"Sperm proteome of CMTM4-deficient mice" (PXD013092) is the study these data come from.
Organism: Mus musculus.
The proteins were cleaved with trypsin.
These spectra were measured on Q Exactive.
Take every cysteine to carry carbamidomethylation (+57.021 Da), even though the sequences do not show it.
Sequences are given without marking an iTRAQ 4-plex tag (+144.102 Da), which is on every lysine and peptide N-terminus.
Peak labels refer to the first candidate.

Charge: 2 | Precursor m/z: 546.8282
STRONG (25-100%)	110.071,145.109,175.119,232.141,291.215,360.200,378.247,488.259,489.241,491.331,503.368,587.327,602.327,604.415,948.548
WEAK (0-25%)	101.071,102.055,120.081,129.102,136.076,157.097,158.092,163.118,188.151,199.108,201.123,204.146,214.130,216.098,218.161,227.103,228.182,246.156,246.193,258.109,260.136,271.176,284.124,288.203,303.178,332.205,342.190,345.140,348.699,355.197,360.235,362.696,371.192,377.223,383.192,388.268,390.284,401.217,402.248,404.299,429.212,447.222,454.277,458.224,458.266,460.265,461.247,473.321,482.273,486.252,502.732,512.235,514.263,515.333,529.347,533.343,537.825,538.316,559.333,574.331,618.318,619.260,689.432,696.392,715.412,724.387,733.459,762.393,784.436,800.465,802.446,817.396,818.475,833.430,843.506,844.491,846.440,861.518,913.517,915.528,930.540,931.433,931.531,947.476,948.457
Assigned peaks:
- 291.215: y1 +K
- 378.247: y2 +S
- 491.331: y3 +L
- 604.415: y4 +L
- 733.459: y5 +E
- 861.518: y6 +Q
- 232.141: b1 +S
- 360.200: b2 +Q
- 489.241: b3 +E
- 602.327: b4 +L
- 715.412: b5 +L
- 802.446: b6 +S
- 360.235: y2-H2O
- 473.321: y3-H2O
- 843.506: y6-H2O
- 844.491: y6-NH3
- 342.190: b2-H2O
- 784.436: b6-H2O
- 204.146: a1
- 332.205: a2
- 461.247: a3
- 574.331: a4
- 537.825: precursor-H2O 2+
- 538.316: precursor-NH3 2+
- 201.123: int(LS)
- 258.109: int(QE)
- 371.192: int(QEL)
- 101.071: imm. Q
- 102.055: imm. E
- 145.109: cleaved tag
Interpretation: SQELLSK (prob. 99%)
Molecular formula: C42[13C]6H85N11[15N]2O15
Theoretical neutral mass: 1091.6430 Da
Precursor error: -1.1 ppm
Share of listed intensity explained: 46%
Cleavages seen: 6 of 6
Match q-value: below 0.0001
Protein match: Coiled-coil domain-containing protein 136 (Ccdc136, Q3TVA9)
Taxon: Mus musculus
Measured neutral mass: 1091.642 Da